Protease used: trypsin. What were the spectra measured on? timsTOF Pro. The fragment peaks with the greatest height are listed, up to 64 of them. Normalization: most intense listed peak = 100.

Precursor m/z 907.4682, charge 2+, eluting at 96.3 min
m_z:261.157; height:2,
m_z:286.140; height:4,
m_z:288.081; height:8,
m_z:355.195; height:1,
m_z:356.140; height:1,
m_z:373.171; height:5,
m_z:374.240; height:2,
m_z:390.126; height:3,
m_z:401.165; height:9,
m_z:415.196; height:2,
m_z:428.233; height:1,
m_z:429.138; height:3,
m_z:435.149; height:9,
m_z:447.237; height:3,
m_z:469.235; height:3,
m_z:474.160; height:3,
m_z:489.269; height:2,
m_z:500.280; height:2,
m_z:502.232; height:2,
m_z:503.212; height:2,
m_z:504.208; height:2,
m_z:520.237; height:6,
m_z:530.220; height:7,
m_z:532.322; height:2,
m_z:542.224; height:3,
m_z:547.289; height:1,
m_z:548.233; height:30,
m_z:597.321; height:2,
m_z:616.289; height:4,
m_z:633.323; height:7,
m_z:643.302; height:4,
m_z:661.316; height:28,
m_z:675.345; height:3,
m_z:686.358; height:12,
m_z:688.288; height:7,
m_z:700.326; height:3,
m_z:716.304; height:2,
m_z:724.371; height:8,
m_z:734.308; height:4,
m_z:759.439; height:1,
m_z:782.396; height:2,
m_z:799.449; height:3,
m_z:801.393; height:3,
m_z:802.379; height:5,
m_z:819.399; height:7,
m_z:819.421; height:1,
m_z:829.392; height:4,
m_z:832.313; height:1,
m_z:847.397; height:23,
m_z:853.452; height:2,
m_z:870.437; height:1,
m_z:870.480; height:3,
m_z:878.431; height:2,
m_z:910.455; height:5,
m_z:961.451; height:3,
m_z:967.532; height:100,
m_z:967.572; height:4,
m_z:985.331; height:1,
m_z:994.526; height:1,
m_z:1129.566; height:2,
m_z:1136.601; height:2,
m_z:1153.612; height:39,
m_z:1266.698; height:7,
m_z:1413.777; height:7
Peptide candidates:
#1 DGDIFLWPAIWQQPK | very strong, 99%
Mods: none
Precursor error: +1.1 ppm
Observed mass: 1812.922 Da
Order taken from the database: D1-D3, Q12-K15
Labelled peaks: int IF (261.16) | int GDI (286.14) | b3 (288.08) | y3-17 (355.20) | a4 (373.17) | int IFL (374.24) | b4 (401.17) | int FLW (447.24) | int DIFL (489.27) | y4 (500.28) | a5 (520.24) | b5-18 (530.22) | b5 (548.23) | a6 (633.32) | b6-18 (643.30) | b6 (661.32) | y5 (686.36) | int PAIWQQ (724.37) | y6 (799.45) | a7 (819.40) | b7-18 (829.39) | b7 (847.40) | y7-17 (853.45) | y7 (870.48) | y8 (967.53) | y9 (1153.61) | y10 (1266.70)